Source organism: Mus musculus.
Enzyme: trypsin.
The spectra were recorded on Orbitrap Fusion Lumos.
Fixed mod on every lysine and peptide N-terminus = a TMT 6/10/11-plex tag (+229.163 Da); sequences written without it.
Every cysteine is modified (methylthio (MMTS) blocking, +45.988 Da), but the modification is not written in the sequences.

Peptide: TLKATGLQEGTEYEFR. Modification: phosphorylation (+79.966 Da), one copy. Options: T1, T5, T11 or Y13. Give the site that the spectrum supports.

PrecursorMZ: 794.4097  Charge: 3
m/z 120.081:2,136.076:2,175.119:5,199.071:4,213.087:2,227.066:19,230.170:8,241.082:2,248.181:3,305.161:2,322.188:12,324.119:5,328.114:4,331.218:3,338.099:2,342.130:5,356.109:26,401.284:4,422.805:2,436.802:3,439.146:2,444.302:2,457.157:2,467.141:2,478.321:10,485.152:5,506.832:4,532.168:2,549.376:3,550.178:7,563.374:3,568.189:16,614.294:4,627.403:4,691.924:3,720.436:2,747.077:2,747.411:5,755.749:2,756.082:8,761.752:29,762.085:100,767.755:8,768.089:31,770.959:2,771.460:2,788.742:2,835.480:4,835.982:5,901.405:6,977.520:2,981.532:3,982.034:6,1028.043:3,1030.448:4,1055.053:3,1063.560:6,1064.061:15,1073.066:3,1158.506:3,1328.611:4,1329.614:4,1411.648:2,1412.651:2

Ion(s) b1 at 331.218, b3 2+ at 401.284 and b4 2+ at 436.802: match for T5, no match for T1. Fits T5, not T11: y7 at 901.405, y8 at 1030.448 and y11 at 1328.611. Supporting ion data: y4 at 614.294, y7 at 901.405 and y11 at 1328.611. Fit: T5, not Y13. T5 bears the modification, and the peptide is TLKAT[+79.9663]GLQEGTEYEFR.

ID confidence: secure
Fragment annotation: 761.75 precursor-H3PO4 3+ | 322.19 y2 | 478.32 b5-H3PO4 2+ | 230.17 intact tag | 982.03 b14-H3PO4 2+ isotope | 901.41 y7 | 175.12 y1 | 835.98 b12-H3PO4 2+ isotope | 1329.61 y11 isotope | 627.40 b8-H3PO4 2+ | 1328.61 y11 | 614.29 y4 | 835.48 b12-H3PO4 2+ | 506.83 b6-H3PO4 2+ | 1030.45 y8 | 401.28 b3 2+ | 563.37 b7-H3PO4 2+ | 331.22 b1 | 981.53 b14-H3PO4 2+ | 691.92 b9-H3PO4 2+ | 436.80 b4 2+ | 1158.51 y9 | 305.16 y2-NH3 | 444.30 b2 | 720.44 b10-H3PO4 2+ | 788.74 precursor-NH3 3+ | 120.08 imm. F | 1412.65 y12-H3PO4 isotope | 136.08 imm. Y | 771.46 b11-H3PO4 2+ isotope | 1411.65 y12-H3PO4 | 770.96 b11-H3PO4 2+